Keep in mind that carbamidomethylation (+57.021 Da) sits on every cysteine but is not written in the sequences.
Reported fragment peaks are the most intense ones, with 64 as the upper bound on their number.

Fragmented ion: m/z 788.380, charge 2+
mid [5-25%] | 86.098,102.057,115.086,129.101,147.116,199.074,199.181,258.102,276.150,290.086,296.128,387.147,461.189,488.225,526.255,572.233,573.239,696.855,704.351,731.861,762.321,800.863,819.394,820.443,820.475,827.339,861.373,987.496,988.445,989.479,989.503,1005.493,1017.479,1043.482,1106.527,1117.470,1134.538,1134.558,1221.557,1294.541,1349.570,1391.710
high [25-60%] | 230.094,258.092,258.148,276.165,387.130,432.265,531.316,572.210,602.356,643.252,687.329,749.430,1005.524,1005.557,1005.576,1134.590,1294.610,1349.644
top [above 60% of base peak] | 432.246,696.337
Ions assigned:
276.150 → y2 +EK
432.246 → y4 +GV
531.316 → y5 +V
602.356 → y6 +A
749.430 → y7 +F
820.443 → y8 +A
1005.524 → y10 +GQ
1134.590 → y11 +E
1294.610 → y12 +C
696.337 → y13++ +P
731.861 → y14++ +A
827.339 → b8
129.101 → y1-H2O
258.148 → y2-H2O
687.329 → y13-H2O++
643.252 → int. PCEGQA
Rank 1: (+42.01)-AAPCEGQAFAVGVEK - very strong, 99%
Modified residues: acetylation on the N-terminus
Chemical formula: C68H106N18O23S
Calculated monoisotopic mass: 1574.7399 Da
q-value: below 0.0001
Source protein: Zinc finger C3HC-type protein 1 (ZC3HC1, Q86WB0)
Location: 2-16
Protein's organism: Homo sapiens
Measured neutral mass: 1574.745 Da
Order not shown by the fragments: G6-Q7, G12-V13, E14-K15

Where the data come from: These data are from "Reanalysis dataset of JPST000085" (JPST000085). Sampled organism(s): Homo sapiens. The enzyme used for digestion was trypsin. Instrument of acquisition: TripleTOF 5600.